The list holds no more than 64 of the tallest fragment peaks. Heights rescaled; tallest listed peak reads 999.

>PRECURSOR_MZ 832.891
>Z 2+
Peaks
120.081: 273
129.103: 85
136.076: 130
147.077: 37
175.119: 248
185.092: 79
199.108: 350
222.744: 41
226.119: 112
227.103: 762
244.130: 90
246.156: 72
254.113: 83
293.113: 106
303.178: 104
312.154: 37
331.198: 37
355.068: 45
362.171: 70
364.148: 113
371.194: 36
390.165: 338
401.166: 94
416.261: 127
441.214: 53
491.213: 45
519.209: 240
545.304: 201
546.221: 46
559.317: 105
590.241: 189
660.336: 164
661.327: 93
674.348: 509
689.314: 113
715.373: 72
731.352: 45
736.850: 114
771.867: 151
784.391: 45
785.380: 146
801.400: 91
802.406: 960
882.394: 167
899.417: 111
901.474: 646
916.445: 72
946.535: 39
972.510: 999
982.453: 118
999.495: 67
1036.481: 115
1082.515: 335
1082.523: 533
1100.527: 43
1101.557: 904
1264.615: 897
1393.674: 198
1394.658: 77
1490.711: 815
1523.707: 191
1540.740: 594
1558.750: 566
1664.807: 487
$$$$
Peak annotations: Y immonium 136.076; a2 147.077; y1 175.119; internal-SP 185.092; internal-PE-CO 199.108; internal-PE 227.103; a3 244.130; b3-H2O 254.113; internal-EY 293.113; y2 303.178; internal-YEA 364.148; internal-ELQ 371.194; internal-PEY 390.165; b4 401.166; y3 416.261; internal-PEYE 519.209; y4 545.304; b5-H2O 546.221; y5 674.348; internal-PEYEAV 689.314; y12-H2O²⁺ 736.850; y6-H2O 784.391; y6-NH3 785.380; y6 802.406; y7 901.474; y8 972.510; y9 1101.557; y10 1264.615; y12 1490.711
Top hit: SSPEYEAVQEELQR
Reliability: 0.99
Not ruled out: none found
Chemical formula: C70H109N19O28
Theoretical neutral mass: 1663.7689 Da
Protein's organism: Sordaria macrospora

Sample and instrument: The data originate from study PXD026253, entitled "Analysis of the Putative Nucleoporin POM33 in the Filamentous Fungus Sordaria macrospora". Sample origin: Sordaria macrospora. Experimental condition: material: mycelium; medium: biomalt maize medium (BMM), liquid; time: 3 days growth; extract: anti-TagRFP-T pulldown, in-gel tryptic digest. The protease here was trypsin. Spectra from Q Exactive HF. The peak lists were processed by MaxQuant, which moves fragments of known charge to their 1+ m/z.